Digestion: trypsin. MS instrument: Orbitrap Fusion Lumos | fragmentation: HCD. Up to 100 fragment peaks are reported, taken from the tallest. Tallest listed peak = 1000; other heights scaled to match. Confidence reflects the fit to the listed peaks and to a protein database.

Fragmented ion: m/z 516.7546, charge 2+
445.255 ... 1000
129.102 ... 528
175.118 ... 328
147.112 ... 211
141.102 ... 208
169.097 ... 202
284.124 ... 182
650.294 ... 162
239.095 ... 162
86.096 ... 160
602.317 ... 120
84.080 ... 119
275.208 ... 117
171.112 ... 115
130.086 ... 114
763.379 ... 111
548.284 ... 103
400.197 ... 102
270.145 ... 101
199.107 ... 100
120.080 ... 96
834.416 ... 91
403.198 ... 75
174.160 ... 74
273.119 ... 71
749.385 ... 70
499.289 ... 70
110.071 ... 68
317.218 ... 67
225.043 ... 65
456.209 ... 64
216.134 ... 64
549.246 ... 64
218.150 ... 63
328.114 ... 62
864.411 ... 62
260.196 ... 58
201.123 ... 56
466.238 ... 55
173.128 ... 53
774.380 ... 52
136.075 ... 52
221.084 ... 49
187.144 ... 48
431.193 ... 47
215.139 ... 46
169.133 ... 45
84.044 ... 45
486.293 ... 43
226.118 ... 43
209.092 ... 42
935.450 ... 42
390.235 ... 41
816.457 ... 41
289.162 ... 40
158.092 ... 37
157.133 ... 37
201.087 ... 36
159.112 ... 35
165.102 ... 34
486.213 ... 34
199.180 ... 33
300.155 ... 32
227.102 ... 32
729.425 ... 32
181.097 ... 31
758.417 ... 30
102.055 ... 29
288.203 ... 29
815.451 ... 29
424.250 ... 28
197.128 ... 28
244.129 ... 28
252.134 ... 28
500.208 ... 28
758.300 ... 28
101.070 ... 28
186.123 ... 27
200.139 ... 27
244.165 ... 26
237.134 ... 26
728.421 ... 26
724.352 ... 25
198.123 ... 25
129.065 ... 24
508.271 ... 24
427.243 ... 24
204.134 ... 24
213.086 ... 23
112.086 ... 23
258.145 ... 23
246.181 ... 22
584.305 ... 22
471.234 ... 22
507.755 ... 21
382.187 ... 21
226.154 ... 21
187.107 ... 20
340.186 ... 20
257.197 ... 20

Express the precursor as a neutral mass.
Evaluating 2 × (m/z − 1.00728) gives 1031.495 Da.

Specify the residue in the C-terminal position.
Lysine (K)

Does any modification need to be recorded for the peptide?
Nope.

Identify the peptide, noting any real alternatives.
PADFPDDKK [firm]

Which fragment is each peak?
84.080 is K-NH3 immonium, 120.080 is F immonium, 129.102 is y1-H2O, 130.086 is y1-NH3, 141.102 is a2, 147.112 is y1, 169.097 is b2, 244.129 is y4-H2O++, 257.197 is y2-H2O, 275.208 is y2, 284.124 is b3, 328.114 is internal PDD, 390.235 is y3, 403.198 is a4, 431.193 is b4, 456.209 is internal PDDK, 584.305 is y5-H2O, 602.317 is y5, 749.385 is y6, 758.300 is b7, 864.411 is y7, 935.450 is y8

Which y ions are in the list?
y1, y2, y3, y5, y6, y7 and y8.

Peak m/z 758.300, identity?
The m/z 758.300 peak is b7, meaning the first 7 residues (PADFPDD), charge 1+.

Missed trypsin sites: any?
Count: 1. Location: after K8.

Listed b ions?
b2, b3, b4 and b7.